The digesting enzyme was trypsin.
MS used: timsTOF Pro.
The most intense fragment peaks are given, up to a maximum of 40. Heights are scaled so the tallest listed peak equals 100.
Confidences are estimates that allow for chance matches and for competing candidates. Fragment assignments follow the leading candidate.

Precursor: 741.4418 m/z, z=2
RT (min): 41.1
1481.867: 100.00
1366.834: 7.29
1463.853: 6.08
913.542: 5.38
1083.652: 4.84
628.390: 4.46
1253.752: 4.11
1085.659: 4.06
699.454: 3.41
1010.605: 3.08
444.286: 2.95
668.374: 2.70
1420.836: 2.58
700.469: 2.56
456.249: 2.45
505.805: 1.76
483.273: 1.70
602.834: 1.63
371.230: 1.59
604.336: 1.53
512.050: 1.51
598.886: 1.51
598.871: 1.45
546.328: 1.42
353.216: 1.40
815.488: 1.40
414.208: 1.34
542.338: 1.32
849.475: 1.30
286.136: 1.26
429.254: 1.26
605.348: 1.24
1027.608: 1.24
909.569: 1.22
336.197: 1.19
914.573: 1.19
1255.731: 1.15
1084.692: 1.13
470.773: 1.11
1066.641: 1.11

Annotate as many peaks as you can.
444.29  y4
699.45  y6 +RV
913.54  y8 +VD
1083.65  y10 +GL
542.34  y10(2+)
598.87  y11(2+) +L
1253.75  y12 +G
1366.83  y13 +I
286.14  b3 +DIG
456.25  b5 +LG
668.37  b13(2+)
1066.64  y10-17
602.83  b12-18(2+)
1481.87  precursor

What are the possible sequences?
{"DIGLGLVDRVPSLK": 0.99}

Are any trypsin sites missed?
1: after R9.